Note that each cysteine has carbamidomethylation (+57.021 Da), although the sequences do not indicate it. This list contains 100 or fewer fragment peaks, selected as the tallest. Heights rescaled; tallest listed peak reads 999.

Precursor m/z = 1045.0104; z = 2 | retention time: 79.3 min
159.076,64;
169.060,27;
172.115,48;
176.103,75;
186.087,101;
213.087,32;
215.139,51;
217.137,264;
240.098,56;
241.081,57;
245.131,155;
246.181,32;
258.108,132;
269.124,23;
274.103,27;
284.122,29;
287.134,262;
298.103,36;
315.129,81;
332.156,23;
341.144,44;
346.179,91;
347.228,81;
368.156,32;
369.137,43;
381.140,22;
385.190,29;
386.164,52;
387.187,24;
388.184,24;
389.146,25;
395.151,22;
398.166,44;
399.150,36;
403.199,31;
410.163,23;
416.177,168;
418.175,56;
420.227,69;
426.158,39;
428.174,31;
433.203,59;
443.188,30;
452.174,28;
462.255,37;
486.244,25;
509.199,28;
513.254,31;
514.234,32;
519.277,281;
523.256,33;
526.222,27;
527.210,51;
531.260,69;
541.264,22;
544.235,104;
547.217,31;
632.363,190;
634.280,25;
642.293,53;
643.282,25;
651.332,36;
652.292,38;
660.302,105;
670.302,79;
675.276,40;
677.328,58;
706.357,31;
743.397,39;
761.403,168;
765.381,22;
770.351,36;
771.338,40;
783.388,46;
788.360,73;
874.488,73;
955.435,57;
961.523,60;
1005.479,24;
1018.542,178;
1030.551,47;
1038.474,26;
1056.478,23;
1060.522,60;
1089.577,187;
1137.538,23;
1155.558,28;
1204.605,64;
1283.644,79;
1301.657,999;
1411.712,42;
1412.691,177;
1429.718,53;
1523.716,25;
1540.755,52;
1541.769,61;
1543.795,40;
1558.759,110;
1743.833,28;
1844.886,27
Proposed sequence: MITGQEQPDAGSIEIGDTVK, 99%
Theoretical neutral mass: 2088.0045 Da
Mass error: +0.8 ppm
Share of listed intensity explained: 75%
Backbone bonds with an ion: 17 of 19
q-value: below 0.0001
Observed mass: 2088.006 Da
Order not fixed by the main ion series: M1-I2, V19-K20
Labelled peaks:
mz,ion
159.076,internal TG
186.087,internal GQ
213.087,internal PD
215.139,internal IT
217.137,a2
240.098,internal QE-H2O
245.131,b2
246.181,y2
258.108,internal QE
269.124,internal TGQ-H2O
274.103,internal GDT
284.122,internal PDA
287.134,internal TGQ
315.129,internal GQE
341.144,internal QPD
346.179,b3
347.228,y3
368.156,internal QEQ-H2O
385.190,b4-H2O
386.164,internal QEQ
387.187,internal GSIE
403.199,b4
416.177,internal TGQE
428.174,internal PDAGS
443.188,internal GQEQ
462.255,y4
513.254,b5-H2O
514.234,b5-NH3
519.277,y5
531.260,b5
541.264,internal PDAGSI
632.363,y6
642.293,b6-H2O
651.332,y13^2
660.302,b6
706.357,y14-H2O^2
743.397,y7-H2O
761.403,y7
770.351,b7-H2O
771.338,b7-NH3
788.360,b7
874.488,y8
961.523,y9
1018.542,y10
1089.577,y11
1204.605,y12
1283.644,y13-H2O
1301.657,y13
1411.712,y14-H2O
1412.691,y14-NH3
1429.718,y14
1540.755,y15-H2O
1541.769,y15-H2O+i
1558.759,y15
1743.833,y17
1844.886,y18

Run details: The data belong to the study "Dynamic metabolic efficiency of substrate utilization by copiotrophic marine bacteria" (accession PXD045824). Organisms in this study: Alteromonas macleodii and Ruegeria pomeroyi DSS-3. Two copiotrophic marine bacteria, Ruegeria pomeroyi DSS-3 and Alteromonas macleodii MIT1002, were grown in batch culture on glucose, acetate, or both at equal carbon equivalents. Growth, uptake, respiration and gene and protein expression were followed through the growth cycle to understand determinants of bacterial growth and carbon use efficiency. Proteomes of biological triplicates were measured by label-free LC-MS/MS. Sample details: strain: DSS-3; material: cells; medium: glucose + acetate. Protease for the digest: trypsin. Mass spectrometer: Orbitrap Fusion.